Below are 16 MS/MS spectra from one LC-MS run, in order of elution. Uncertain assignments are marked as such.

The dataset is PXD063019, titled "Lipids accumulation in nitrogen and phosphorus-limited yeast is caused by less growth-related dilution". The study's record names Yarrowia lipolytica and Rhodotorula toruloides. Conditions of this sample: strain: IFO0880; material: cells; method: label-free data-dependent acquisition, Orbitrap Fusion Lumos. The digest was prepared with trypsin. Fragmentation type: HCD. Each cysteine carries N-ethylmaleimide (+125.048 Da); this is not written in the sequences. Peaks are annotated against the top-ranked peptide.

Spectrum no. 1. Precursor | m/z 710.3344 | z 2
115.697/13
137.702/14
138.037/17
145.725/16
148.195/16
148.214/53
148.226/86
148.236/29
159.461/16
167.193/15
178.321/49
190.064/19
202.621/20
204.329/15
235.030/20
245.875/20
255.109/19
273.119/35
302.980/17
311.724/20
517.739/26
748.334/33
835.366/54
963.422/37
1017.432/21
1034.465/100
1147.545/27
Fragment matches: b3-H2O (255.109), b3 (273.119), y9++ (517.739), y6 (748.334), y7 (835.366), y8 (963.422), y9-NH3 (1017.432), y9 (1034.465), y10 (1147.545)
Likeliest peptide: GSQIAQSGSHEYR (prob. 0.90)
Calculated monoisotopic mass: 1418.6539 Da; Bond coverage: 5 of 12

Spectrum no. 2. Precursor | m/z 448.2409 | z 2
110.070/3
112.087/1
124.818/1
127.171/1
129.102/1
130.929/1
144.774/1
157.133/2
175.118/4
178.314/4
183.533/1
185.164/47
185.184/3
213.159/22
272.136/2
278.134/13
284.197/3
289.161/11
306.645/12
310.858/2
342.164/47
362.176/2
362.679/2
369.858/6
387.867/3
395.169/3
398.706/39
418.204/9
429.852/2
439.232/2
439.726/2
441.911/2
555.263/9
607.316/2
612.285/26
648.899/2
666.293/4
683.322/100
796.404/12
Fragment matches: imm. H (110.070), imm. R-NH3 (112.087), y1 (175.118), a2 (185.164), b2 (213.159), y2-NH3 (272.136), y4++ (278.134), b3 (284.197), y2 (289.161), y5++ (306.645), y6++ (342.164), AGHE internal (395.169), y7++ (398.706), y3 (418.204), precursor-H2O++ (439.232), precursor-NH3++ (439.726), y4 (555.263), b6 (607.316), y5 (612.285), y6-NH3 (666.293), y6 (683.322), y7 (796.404)
Likeliest peptide: VLAGHENR (prob. 0.99)
Calculated monoisotopic mass: 894.4672 Da; Bond coverage: 7 of 7

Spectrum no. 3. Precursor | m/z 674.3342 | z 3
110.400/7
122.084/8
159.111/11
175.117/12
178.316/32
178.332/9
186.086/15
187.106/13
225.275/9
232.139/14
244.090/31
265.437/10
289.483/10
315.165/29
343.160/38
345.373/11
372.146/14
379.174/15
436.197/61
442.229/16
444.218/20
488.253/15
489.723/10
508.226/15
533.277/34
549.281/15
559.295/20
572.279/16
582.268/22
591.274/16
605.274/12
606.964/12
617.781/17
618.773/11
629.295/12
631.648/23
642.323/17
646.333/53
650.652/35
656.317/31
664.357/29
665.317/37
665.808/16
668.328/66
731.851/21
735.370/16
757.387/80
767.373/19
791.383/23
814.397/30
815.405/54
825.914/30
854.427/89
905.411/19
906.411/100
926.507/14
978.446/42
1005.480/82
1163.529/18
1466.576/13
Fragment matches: y1 (175.117), b3 (186.086), y2 (232.139), GEG internal (244.090), y5 (488.253), b6 (508.226), y6 (559.295), b13++ (618.773), y19+++ (631.648), y20+++ (650.652), y13++ (664.357), precursor-H2O+++ (668.328), b15++ (731.851), y15++ (757.387), b16++ (767.373), y16++ (825.914), y17++ (854.427)
Likeliest peptide: AGGQGHGEGEREALLAGQAGR (prob. 0.99)
Calculated monoisotopic mass: 2019.9835 Da; Bond coverage: 12 of 20

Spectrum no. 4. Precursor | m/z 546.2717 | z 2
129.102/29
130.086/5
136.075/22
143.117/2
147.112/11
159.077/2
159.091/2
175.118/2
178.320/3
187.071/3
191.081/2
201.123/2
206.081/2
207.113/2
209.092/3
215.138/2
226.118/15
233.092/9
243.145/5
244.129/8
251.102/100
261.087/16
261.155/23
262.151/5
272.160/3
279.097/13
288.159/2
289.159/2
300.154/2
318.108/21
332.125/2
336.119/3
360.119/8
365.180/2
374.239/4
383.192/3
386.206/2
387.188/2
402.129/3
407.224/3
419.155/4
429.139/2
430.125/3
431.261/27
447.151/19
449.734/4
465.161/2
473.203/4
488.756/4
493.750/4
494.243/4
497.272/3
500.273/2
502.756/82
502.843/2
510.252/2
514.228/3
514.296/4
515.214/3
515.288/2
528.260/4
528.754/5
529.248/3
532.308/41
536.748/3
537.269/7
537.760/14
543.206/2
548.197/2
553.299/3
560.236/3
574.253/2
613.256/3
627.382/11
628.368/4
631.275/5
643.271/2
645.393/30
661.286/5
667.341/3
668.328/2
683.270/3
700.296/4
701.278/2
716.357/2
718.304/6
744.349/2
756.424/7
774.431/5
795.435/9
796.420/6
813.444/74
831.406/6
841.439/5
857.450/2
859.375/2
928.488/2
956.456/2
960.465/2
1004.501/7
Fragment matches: y1-H2O (129.102), y1-NH3 (130.086), imm. Y (136.075), y1 (147.112), TG internal (159.077), LT internal (215.138), y2-H2O (243.145), y2-NH3 (244.129), a2 (251.102), b2-H2O (261.087), y2 (261.155), LTG internal (272.160), b2 (279.097), b3-H2O (318.108), YGE[Dehydrated] internal (332.125), b3 (336.119), y3 (374.239), GE[Dehydrated]LT internal (383.192), y8++ (407.224), a4 (419.155), b4-H2O (429.139), y4 (431.261), b4 (447.151), y9++ (488.756), y5-H2O (514.296), y5 (532.308), precursor-H2O++ (537.269), precursor-NH3++ (537.760), b5 (560.236), y6-H2O (627.382), y6-NH3 (628.368), b6-H2O (643.271), y6 (645.393), b6 (661.286), b7-H2O (700.296), b7 (718.304), y7 (756.424), y8-H2O (795.435), y8-NH3 (796.420), y8 (813.444)
Likeliest peptide: DYGE[Dehydrated]LTGLNK (prob. 0.80)

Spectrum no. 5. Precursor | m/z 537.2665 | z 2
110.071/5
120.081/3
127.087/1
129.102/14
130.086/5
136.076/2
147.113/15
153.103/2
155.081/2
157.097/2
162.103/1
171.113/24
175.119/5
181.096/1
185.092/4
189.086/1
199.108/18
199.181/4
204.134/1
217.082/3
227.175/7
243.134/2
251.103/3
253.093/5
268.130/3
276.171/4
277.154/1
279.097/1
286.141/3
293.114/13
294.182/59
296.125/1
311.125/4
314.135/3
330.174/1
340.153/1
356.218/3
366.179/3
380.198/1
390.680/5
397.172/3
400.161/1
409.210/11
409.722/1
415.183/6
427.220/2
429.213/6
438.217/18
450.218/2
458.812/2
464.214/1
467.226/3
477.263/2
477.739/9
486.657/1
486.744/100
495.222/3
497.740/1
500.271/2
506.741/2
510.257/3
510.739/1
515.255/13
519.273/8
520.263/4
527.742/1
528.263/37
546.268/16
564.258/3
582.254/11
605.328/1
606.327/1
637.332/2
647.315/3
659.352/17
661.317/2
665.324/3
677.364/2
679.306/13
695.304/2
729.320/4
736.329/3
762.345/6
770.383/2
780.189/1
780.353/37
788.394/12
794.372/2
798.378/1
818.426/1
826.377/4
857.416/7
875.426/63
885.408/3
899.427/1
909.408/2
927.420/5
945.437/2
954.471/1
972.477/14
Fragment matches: imm. H (110.071), imm. F (120.081), y1-H2O (129.102), y1-NH3 (130.086), y1 (147.113), PS-CO internal (157.097), a2 (171.113), b2-H2O (181.096), PS internal (185.092), SE-CO internal (189.086), b2 (199.108), SE internal (217.082), EL internal (243.134), HD internal (253.093), b3-H2O (268.130), y2-H2O (276.171), y2-NH3 (277.154), b3 (286.141), y2 (294.182), PSE-H2O internal (296.125), PSE internal (314.135), LHD internal (366.179), b7++ (390.680), b4-H2O (397.172), HDF internal (400.161), y3 (409.210), b4 (415.183), PSEL internal (427.220), y7-H2O++ (429.213), y7++ (438.217), b8++ (464.214), SELH internal (467.226), y8-H2O++ (477.739), y8++ (486.744), ELHD internal (495.222), a5 (500.271), b5-H2O (510.257), b5 (528.263), y4 (546.268), a6 (637.332), b6-H2O (647.315), y5 (659.352), b6 (665.324), PSELHD internal (679.306), b7-H2O (762.345), y6-H2O (770.383), b7 (780.353), y6 (788.394), y7-H2O (857.416), y7 (875.426), a8 (899.427), b8-H2O (909.408), b8 (927.420), y8-H2O (954.471), y8 (972.477)
Likeliest peptide: TPSELHDFK (prob. 0.99)
Calculated monoisotopic mass: 1072.5189 Da; Bond coverage: 8 of 8

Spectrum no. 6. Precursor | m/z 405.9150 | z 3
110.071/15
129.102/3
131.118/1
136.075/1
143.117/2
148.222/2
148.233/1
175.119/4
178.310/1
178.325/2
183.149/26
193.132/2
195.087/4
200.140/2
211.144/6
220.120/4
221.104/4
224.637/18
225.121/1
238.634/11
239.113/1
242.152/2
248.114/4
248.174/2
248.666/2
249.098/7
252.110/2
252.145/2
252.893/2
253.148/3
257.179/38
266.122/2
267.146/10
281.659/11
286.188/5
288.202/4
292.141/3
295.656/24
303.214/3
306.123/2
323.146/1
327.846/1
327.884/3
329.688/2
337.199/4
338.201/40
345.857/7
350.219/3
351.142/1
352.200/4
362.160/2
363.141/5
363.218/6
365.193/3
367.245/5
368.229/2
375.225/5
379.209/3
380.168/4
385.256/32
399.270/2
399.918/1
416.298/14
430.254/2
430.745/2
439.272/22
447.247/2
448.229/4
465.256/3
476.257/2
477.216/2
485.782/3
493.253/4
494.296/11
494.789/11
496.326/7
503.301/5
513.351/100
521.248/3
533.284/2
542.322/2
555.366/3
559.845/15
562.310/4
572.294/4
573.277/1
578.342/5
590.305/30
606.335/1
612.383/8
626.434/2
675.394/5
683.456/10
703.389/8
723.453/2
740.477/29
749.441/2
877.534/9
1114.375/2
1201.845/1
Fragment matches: imm. H (110.071), y1-H2O (129.102), a2 (183.149), b2-H2O (193.132), HG internal (195.087), y3-NH3++ (200.140), b2 (211.144), b4++ (238.634), IQ internal (242.152), y4-NH3++ (248.666), HGG internal (252.110), y4++ (257.179), QH internal (266.122), b5++ (267.146), y2-NH3 (286.188), b6++ (295.656), y2 (303.214), QHG internal (323.146), b7++ (352.200), HGGI internal (365.193), PLR internal (367.245), IQH internal (379.209), QHGG internal (380.168), y3-NH3 (399.270), y3 (416.298), y8++ (439.272), b4 (476.257), y9-NH3++ (494.789), y4-NH3 (496.326), y9++ (503.301), y4 (513.351), b5 (533.284), y10++ (559.845), a6 (562.310), b6-H2O (572.294), b6-NH3 (573.277), b6 (590.305), y5 (626.434), a7 (675.394), y6 (683.456), b7 (703.389), y7-NH3 (723.453), y7 (740.477), y8 (877.534)
Likeliest peptide: PIQHGGIPLRK (prob. 0.99)
Calculated monoisotopic mass: 1214.7248 Da; Bond coverage: 9 of 10

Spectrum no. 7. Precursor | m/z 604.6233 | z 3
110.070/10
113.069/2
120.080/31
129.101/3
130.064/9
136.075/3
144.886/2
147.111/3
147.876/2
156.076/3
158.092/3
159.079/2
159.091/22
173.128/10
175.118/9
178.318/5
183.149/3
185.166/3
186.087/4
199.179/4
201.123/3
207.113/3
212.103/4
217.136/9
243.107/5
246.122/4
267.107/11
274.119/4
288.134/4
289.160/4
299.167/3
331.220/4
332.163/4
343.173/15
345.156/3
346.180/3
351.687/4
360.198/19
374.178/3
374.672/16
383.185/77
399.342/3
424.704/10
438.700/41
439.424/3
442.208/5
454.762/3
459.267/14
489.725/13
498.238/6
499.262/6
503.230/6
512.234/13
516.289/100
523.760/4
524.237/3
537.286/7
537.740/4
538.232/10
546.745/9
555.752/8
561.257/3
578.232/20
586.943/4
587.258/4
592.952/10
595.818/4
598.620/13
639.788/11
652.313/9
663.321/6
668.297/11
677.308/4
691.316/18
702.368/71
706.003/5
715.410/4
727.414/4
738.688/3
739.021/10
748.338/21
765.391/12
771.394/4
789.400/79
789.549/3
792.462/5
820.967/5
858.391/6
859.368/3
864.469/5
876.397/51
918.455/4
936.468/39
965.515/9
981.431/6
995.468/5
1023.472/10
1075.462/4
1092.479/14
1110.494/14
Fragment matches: imm. H (110.070), imm. F (120.080), y1-NH3 (158.092), imm. W (159.091), y1 (175.118), GQ internal (186.087), SW-CO internal (246.122), b2 (267.107), SW internal (274.119), y2 (289.160), y3-NH3 (343.173), y6++ (351.687), y3 (360.198), b7++ (374.672), b8++ (438.700), y4 (459.267), y5-NH3 (499.262), b9-H2O++ (503.230), b9++ (512.234), y5 (516.289), y9-H2O++ (523.760), b10-H2O++ (546.745), b10++ (555.752), b5 (578.232), precursor-H2O+++ (598.620), b11-H2O++ (639.788), a6 (663.321), b12-H2O++ (668.297), b12++ (677.308), b6 (691.316), y6 (702.368), b7 (748.338), y7-H2O (771.394), y7 (789.400), b8-H2O (858.391), b8-NH3 (859.368), b8 (876.397), y8-H2O (918.455), y8 (936.468), a9 (995.468), b9 (1023.472), b10-H2O (1092.479), b10 (1110.494)
Likeliest peptide: HETGH[Oxidation]IGQFSWGVANR (prob. 0.60) / H[Oxidation]ETGHIGQFSWGVANR (prob. 0.10)
Too few site-determining ions to place the modification firmly.

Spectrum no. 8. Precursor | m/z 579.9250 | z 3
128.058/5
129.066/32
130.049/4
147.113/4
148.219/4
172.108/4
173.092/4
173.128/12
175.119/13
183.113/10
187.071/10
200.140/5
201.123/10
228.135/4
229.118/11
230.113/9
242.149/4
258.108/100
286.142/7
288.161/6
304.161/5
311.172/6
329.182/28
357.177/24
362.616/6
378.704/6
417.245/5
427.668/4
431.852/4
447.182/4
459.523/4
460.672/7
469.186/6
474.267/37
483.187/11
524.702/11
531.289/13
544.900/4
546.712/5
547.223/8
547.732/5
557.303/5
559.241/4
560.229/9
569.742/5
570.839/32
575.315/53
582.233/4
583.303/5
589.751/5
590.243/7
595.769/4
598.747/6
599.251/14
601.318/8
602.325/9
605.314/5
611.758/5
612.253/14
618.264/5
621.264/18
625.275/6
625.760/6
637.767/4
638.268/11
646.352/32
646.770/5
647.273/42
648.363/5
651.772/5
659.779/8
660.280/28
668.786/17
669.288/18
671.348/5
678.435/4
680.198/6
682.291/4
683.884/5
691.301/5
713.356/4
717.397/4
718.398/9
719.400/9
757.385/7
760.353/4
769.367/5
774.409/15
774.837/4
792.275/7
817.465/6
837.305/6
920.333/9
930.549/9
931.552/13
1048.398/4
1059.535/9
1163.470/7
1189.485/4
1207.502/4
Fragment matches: b2 (129.066), y1 (175.119), a3 (230.113), b3 (258.108), GEV internal (286.142), y5++ (288.161), y2 (304.161), a4 (329.182), b4 (357.177), y7-H2O++ (378.704), y3 (417.245), y4 (474.267), y5-H2O (557.303), y5 (575.315), y6 (646.352), y12-H2O++ (682.291), y12++ (691.301), y7-NH3 (757.385), y7 (774.409)
Likeliest peptide: AGEVPTDLQQATGLER and an iron(III) ion in place of three protons (+52.911 Da), position not fixed by the fragments (prob. 0.90)

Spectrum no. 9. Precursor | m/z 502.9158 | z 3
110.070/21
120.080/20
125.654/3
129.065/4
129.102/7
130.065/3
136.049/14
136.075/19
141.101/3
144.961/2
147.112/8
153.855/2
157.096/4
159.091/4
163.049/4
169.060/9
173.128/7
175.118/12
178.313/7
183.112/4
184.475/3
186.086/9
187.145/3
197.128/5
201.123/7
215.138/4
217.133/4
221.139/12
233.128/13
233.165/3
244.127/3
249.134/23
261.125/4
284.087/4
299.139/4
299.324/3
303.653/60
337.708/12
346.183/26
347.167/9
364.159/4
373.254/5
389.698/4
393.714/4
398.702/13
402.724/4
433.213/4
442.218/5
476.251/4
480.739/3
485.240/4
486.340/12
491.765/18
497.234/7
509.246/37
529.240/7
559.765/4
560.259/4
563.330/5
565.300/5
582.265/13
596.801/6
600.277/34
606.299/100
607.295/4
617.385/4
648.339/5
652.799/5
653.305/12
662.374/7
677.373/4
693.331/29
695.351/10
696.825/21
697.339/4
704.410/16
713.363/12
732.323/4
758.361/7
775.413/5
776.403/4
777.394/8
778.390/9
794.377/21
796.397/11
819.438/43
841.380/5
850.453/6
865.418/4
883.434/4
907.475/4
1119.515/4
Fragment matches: imm. H (110.070), imm. F (120.080), imm. Y (136.075), y1 (175.118), LT-CO internal (187.145), LT-H2O internal (197.128), LT internal (215.138), PY-CO internal (233.128), b2-H2O (249.134), PY internal (261.125), y6++ (303.653), y4 (346.183), y7++ (347.167), b3-H2O (364.159), b7-H2O++ (398.702), b8-H2O++ (442.218), y5 (509.246), b4 (529.240), b5-H2O (582.265), b5 (600.277), y6 (606.299), y7 (693.331), b6-H2O (695.351), b6 (713.363), y8 (794.377), b7-H2O (796.397), b8-H2O (883.434)
Likeliest peptide: H[Oxidation]IDFALTSPYGGGR (prob. 0.70)

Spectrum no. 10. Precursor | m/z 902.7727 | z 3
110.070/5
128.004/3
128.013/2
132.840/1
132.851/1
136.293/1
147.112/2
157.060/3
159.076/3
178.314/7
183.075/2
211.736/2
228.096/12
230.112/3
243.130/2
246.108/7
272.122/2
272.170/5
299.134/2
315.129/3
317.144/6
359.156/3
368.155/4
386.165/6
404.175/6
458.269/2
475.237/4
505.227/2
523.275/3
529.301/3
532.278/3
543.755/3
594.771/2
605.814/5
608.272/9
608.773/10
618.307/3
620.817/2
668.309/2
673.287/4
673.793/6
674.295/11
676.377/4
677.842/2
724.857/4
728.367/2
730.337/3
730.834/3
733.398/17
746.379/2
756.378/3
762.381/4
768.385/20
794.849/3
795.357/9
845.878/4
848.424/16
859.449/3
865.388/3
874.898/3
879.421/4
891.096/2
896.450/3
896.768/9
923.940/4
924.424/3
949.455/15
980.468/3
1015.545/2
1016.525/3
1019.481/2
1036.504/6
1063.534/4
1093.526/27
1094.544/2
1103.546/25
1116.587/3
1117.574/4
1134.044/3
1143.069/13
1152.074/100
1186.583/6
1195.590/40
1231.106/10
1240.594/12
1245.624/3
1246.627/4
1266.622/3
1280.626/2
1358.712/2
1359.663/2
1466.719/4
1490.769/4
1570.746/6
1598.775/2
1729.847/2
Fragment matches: b2-H2O (157.060), SA internal (159.076), b3-H2O (228.096), SAA internal (230.112), b3 (246.108), y2 (272.170), b4-H2O (299.134), b4 (317.144), b5-H2O (386.165), b5 (404.175), y4 (458.269), y9++ (475.237), y5 (529.301), b15-H2O++ (668.309), y6 (676.377), b16-H2O++ (724.857), y7 (733.398), y8 (848.424), b19++ (879.421), b10 (896.450), precursor-H2O+++ (896.768), y10-NH3 (1019.481), y10 (1036.504), y11 (1093.526), y22-H2O++ (1094.544), y22++ (1103.546), y23-H2O++ (1143.069), y23++ (1152.074), y24-H2O++ (1186.583), y24++ (1195.590), y25++ (1231.106), y12 (1240.594), b16 (1466.719), y16 (1598.775)
Likeliest peptide: SSAASPPAARPDASSLFGSTN[Deamidated]GFASVPR (prob. 0.99)
Calculated monoisotopic mass: 2705.3045 Da; Bond coverage: 16 of 27

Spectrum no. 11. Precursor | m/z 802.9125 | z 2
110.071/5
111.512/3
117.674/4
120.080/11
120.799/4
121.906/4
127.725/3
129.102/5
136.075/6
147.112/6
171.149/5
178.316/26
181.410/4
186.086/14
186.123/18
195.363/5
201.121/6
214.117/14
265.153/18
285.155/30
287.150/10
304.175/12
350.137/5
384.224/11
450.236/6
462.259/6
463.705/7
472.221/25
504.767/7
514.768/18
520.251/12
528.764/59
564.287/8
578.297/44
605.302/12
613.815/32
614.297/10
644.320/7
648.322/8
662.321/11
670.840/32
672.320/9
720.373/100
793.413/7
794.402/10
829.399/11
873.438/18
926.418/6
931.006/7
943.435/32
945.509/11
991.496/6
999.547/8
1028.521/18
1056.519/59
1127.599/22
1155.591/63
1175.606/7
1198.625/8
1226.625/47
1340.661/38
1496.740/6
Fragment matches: imm. F (120.080), GQ internal (186.086), NV-CO internal (186.123), NV internal (214.117), y2 (265.153), VAN internal (285.155), b2-NH3 (287.150), b2 (304.175), VANV internal (384.224), y4 (450.236), b8-NH3++ (463.705), b8++ (472.221), b9-NH3++ (520.251), b9++ (528.764), b10++ (578.297), b11-NH3++ (605.302), b11++ (613.815), b5 (644.320), b12-NH3++ (662.321), b12++ (670.840), b13++ (720.373), precursor-NH3++ (794.402), b7 (829.399), b8-NH3 (926.418), b8 (943.435), a9 (1028.521), b9 (1056.519), a10 (1127.599), b10 (1155.591), a11 (1198.625), b11 (1226.625), b12 (1340.661)
Likeliest peptide: FRPNEGQNIVANVF (prob. 0.99)
Calculated monoisotopic mass: 1603.8107 Da; Bond coverage: 9 of 13

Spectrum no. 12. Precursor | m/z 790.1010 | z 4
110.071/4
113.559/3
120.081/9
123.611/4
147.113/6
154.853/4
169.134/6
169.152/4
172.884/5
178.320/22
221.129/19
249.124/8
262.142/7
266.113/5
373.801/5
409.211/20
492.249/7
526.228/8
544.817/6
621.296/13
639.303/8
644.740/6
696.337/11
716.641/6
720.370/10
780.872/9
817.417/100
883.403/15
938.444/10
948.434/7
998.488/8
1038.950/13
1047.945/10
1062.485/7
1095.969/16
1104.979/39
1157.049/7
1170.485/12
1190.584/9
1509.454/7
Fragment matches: imm. H (110.071), y1 (147.113), y2 (262.142), y7++ (409.211), y4 (492.249), b5 (526.228), y5 (621.296), b6 (639.303), b7 (696.337), y6 (720.370), y7 (817.417), b15++ (883.403), b9 (938.444), b17-H2O++ (1038.950), b17++ (1047.945), y9 (1062.485), b18-H2O++ (1095.969), b18++ (1104.979), b19++ (1170.485)
Likeliest peptide: TAHSELGLETCM[Oxidation]HLTCTNMPVEMVDK with an M+1 precursor (prob. 0.75) / TAHSELGLETCMH[Oxidation]LTCTNMPVEMVDK with an M+1 precursor (prob. 0.25)
Too few site-determining ions to place the modification firmly.

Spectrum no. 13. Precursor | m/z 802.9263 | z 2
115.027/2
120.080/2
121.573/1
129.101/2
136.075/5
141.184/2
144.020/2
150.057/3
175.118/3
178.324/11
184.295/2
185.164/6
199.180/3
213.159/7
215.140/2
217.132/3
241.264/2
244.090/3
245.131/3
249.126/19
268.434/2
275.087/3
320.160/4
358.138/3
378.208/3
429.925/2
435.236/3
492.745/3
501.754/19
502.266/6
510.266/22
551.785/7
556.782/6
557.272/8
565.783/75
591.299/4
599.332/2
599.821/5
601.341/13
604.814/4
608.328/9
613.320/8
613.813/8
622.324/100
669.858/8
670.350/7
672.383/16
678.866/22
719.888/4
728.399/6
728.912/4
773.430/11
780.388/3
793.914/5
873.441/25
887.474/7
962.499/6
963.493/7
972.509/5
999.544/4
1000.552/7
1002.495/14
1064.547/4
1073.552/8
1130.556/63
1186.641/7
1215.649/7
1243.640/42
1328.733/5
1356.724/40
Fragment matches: imm. F (120.080), y1 (150.057), LV-CO internal (185.164), LV internal (213.159), y2 (249.126), NDQ internal (358.138), b8-H2O++ (435.236), b9-H2O++ (492.745), b9++ (501.754), b10-H2O++ (556.782), b10-NH3++ (557.272), b10++ (565.783), b5 (601.341), b11-H2O++ (613.320), b11-NH3++ (613.813), b11++ (622.324), b12-H2O++ (669.858), b12-NH3++ (670.350), b6 (672.383), b12++ (678.866), b13-NH3++ (719.888), b13++ (728.399), b7 (773.430), precursor-H2O++ (793.914), b8 (887.474), b9 (1002.495), b10 (1130.556), a11 (1215.649), b11 (1243.640), a12 (1328.733), b12 (1356.724)
Likeliest peptide: RPFTVATNDQLLVM (prob. 0.99)
Calculated monoisotopic mass: 1603.8392 Da; Bond coverage: 9 of 13

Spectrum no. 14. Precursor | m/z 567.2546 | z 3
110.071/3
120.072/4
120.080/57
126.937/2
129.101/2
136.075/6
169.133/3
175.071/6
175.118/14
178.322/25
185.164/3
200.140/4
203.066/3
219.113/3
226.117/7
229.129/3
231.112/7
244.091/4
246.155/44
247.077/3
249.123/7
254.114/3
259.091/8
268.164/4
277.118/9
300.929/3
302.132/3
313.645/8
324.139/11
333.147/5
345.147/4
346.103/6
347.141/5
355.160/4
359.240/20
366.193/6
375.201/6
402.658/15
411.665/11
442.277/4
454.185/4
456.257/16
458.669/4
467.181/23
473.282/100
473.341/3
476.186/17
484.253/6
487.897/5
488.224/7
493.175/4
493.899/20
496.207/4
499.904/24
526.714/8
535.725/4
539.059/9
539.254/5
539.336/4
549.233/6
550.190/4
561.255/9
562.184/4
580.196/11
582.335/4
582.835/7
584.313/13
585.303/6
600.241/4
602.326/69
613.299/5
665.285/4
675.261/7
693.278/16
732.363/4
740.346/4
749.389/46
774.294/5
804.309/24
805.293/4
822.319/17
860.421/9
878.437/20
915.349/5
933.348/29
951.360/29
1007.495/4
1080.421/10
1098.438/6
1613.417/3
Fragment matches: imm. F (120.080), y1 (175.118), PQ internal (226.117), y2-NH3 (229.129), EN internal (244.091), y2 (246.155), EF-CO internal (249.123), EE internal (259.091), EF internal (277.118), y3 (359.240), y6-H2O++ (366.193), y6++ (375.201), y4-NH3 (456.257), y4 (473.282), precursor-H2O+++ (561.255), b6-H2O (562.184), b6 (580.196), y5-H2O (584.313), y5-NH3 (585.303), y5 (602.326), a7 (665.285), b7-H2O (675.261), b7 (693.278), y6-NH3 (732.363), y6 (749.389), b8-H2O (804.309), b8-NH3 (805.293), b8 (822.319), y7-H2O (860.421), y7 (878.437), b9-H2O (933.348), b9 (951.360), y8 (1007.495), b10-H2O (1080.421), b10 (1098.438)
Likeliest peptide: DSPQGALEEFENIAR with an aluminium ion in place of three protons (+23.958 Da); the site is not settled (prob. 0.90)

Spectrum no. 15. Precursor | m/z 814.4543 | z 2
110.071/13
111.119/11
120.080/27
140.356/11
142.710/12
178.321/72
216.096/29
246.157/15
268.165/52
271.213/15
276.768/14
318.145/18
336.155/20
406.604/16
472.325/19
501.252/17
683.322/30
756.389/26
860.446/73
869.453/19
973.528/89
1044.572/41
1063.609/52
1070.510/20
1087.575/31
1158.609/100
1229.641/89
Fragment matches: y2 (246.157), b3-H2O (268.165), y4 (472.325), y7-NH3 (756.389), y8 (860.446), y9 (973.528), y10 (1044.572), y11 (1158.609), y12 (1229.641)
Likeliest peptide: ATLLANALSDDALIAR (prob. 0.90)
Calculated monoisotopic mass: 1626.8941 Da; Bond coverage: 7 of 15

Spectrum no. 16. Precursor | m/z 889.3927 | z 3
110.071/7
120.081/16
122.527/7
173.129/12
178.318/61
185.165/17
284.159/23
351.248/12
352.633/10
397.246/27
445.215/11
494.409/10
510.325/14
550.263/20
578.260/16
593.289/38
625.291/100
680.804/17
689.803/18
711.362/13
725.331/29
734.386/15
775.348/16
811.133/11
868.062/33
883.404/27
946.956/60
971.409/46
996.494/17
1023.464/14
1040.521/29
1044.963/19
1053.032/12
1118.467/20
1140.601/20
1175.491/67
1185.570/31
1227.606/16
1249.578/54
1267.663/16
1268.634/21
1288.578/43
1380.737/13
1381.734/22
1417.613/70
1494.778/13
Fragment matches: no ion series assigned
Likeliest peptide: unidentified